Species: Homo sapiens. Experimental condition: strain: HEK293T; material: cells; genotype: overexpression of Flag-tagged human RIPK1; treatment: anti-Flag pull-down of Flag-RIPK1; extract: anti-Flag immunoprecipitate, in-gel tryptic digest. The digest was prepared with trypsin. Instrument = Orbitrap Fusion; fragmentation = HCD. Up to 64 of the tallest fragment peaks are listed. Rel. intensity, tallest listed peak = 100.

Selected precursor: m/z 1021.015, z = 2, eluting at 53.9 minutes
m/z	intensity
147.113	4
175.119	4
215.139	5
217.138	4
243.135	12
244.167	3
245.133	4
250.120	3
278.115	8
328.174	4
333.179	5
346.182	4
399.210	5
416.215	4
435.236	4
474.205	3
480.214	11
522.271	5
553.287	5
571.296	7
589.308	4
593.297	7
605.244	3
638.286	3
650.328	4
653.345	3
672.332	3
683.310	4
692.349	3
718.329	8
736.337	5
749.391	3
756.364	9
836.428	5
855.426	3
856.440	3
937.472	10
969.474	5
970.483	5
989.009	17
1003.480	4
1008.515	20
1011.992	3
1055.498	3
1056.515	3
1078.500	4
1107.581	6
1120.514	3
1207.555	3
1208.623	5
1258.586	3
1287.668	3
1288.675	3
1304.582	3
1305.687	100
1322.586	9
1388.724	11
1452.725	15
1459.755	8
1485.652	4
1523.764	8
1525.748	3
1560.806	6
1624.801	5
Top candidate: MLTATAM(ox)PTVATSVQSPYR (99%)
PTMs: oxidation on M7
Molecular formula: C87H145N23O29S2
Matched intensity: 68%
Matched peaks: y1 175.12, int. LT 215.14, a2 217.14, b2 245.13, b3-H2O 328.17, b3 346.18, b4-H2O 399.21, int. TSVQ 416.22, y3 435.24, y4 522.27, b6-H2O 571.30, b6 589.31, y5 650.33, y12++ 653.35, b7-H2O 718.33, b7 736.34, y6 749.39, y7 836.43, y8 937.47, p-CH4SO++ 989.01, y9 1008.52, p-H2O++ 1011.99, y10 1107.58, y11 1208.62, y12-H2O 1287.67, y12-NH3 1288.68, y12 1305.69, y13-CH4SO 1388.72, y13 1452.73, y14-CH4SO 1459.76, y14 1523.76, y15-CH4SO 1560.81, y15 1624.80